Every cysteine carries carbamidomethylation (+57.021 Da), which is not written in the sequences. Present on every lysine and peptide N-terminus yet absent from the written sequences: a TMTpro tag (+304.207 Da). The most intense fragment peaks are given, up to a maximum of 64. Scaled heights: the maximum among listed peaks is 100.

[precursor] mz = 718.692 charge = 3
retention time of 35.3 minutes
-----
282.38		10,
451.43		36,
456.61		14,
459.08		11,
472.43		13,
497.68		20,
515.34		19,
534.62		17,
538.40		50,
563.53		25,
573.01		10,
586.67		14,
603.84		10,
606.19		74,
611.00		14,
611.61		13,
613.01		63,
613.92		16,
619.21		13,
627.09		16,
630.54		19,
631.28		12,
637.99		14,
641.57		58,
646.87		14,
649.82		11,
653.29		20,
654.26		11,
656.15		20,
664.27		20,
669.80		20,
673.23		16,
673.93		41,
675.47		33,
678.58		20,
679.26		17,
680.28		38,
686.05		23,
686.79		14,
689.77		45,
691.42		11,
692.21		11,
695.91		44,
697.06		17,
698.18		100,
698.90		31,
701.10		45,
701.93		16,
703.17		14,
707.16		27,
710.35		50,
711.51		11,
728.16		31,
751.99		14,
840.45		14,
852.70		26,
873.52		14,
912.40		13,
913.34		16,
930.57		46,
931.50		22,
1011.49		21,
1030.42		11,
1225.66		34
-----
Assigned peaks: 613.01: b10++ | 641.57: b11++ | 710.35: y4 | 538.40: y2 | 930.57: y6 | 451.43: y1 | 852.70: b15++ | 563.53: b9++ or y9-H2O++ | 931.50: y6 isotope | 1011.49: b7 | 653.29: y3 | 515.34: y7++ | 873.52: y5 | 912.40: b6 | 711.51: y4 isotope | 654.26: y3 isotope | 603.84: b10-H2O++
Sequences that fit:
  DGSCSTVGGVGYGDSK (99%)
Formula: C77[13C]14H146N20[15N]4O33S
Protein match: Zinc finger protein 277 (ZNF277, Q9NRM2)
Position in protein: 18-33
Taxon: Homo sapiens
Observed mass: 2153.054 Da

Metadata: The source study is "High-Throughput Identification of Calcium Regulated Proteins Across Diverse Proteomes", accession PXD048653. Taxonomy: Homo sapiens. Sample conditions: strain: HEK293T; material: cell lysate, soluble fraction after heating; treatment: thermal gradient 42-62 °C (PISA); fraction: 2. The digest was prepared with trypsin. How were the spectra acquired? On Orbitrap Eclipse, using CID. Fragment masses are of low resolution, good to about 0.5 m/z.